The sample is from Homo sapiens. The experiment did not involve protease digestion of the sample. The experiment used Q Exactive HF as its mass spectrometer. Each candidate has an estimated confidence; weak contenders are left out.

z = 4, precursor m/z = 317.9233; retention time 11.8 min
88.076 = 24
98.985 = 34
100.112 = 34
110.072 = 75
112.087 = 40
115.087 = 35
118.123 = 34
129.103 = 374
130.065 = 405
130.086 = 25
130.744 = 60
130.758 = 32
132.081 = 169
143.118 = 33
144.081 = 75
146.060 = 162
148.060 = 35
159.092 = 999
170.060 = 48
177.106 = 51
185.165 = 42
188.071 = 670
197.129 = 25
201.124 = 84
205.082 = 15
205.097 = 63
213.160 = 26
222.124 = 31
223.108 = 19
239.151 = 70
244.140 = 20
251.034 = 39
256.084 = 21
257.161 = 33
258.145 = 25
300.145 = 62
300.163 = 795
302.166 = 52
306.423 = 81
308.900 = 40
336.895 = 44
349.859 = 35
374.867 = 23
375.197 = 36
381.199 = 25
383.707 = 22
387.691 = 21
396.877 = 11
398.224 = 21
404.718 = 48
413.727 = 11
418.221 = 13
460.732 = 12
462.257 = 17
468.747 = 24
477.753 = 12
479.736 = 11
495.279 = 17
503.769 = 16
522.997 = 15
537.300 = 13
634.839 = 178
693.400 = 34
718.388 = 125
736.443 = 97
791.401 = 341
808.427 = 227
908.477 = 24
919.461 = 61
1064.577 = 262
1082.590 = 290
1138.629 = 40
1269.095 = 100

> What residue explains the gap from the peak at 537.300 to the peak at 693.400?
Taking the difference yields 156.100, in agreement with arginine (R), residue mass 156.101.

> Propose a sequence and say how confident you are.
1. RSHRRDQKW - near certain, 99%

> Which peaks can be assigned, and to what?
205.097,y1 +W
244.140,b2 +RS
381.199,b3 +H
537.300,b4 +R
693.400,b5 +R
808.427,b6 +D
404.718,b6^2+
468.747,b7^2+ +Q
1064.577,b8 +K
791.401,b6-NH3
919.461,b7-NH3
634.839,parent^2+
110.072,immonium H
112.087,immonium R-NH3
159.092,immonium W